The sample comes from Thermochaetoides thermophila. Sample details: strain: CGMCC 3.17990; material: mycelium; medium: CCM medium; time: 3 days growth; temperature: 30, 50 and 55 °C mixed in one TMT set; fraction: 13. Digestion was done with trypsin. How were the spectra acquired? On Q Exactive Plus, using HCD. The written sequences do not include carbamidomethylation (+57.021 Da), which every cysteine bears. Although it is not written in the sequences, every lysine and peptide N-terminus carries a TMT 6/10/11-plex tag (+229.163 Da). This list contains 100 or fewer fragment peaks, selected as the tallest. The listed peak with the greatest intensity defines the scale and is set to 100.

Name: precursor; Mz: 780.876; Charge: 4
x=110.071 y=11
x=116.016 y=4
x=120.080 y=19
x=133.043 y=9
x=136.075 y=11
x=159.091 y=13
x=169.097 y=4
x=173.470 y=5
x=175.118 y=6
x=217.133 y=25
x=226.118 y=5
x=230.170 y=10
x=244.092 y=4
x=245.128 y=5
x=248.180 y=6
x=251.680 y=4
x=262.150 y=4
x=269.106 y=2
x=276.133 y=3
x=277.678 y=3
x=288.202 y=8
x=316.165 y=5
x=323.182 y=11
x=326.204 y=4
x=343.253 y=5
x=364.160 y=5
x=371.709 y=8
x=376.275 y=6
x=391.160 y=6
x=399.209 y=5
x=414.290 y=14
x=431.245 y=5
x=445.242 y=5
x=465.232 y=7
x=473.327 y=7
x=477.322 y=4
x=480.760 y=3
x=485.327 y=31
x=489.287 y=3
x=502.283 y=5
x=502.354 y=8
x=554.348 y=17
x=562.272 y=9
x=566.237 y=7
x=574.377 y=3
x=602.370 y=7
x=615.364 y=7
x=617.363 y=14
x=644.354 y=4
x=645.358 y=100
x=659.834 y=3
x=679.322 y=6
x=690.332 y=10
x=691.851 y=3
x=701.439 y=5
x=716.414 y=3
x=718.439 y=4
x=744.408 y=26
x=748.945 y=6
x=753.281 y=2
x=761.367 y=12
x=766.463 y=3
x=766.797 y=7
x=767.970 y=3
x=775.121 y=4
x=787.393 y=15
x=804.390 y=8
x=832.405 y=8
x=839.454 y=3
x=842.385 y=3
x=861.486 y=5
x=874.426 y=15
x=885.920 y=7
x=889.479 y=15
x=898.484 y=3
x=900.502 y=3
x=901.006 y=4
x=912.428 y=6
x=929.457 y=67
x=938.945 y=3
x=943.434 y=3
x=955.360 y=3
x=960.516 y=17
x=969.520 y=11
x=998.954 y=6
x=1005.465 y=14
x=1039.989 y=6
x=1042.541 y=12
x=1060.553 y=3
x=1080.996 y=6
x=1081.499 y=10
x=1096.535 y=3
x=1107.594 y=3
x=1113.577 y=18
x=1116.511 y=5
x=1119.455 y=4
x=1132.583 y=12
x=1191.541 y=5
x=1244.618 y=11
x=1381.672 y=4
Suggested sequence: LAACPFAFQDYPEHMALPAAQYHSR
Estimated probability: 99%
Other candidates: none
Modified residues: only the fixed ones; Elemental formula: C139[13C]4H207N36[15N]O38S2; Backbone bonds with an ion: 21 of 24; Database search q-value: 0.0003; From protein: ATP-grasp domain-containing protein (CTHT_0064190, G0SEL7); Protein positions: 630-654; Taxon: Chaetomium thermophilum
Matched peaks: imm H 110.071, imm F 120.080, imm C(cam) 133.043, imm Y 136.075, internal PA 169.097, y1 175.118, internal PF-CO 217.133, whole tag 230.170, internal QD 244.092, internal PF 245.128, y2 262.150, internal HM 269.106, internal FQ 276.133, internal PFA 316.165, b1 343.253, internal PEH 364.160, internal FQD 391.160, y3 399.209, b2 414.290, y8 2+ 465.232, b3 485.327, y4 562.272, internal PEHMA 566.237, a4 617.363, b4 645.358, internal PEHMAL 679.322, y5 690.332, y6 761.367, y14 2+ 804.390, y7 832.405, a6 861.486, y15 2+ 885.920, b6 889.479, y8-NH3 912.428, y8 929.457, b14 2+ 938.945, y16 2+ 943.434, b7 960.516, y17-NH3 2+ 998.954, b16 2+ 1039.989, y9 1042.541, y18 2+ 1080.996, y18 2+ iso1 1081.499, b17 2+ 1096.535, y10 1113.577, y19 2+ 1116.511, y11 1244.618, y12 1381.672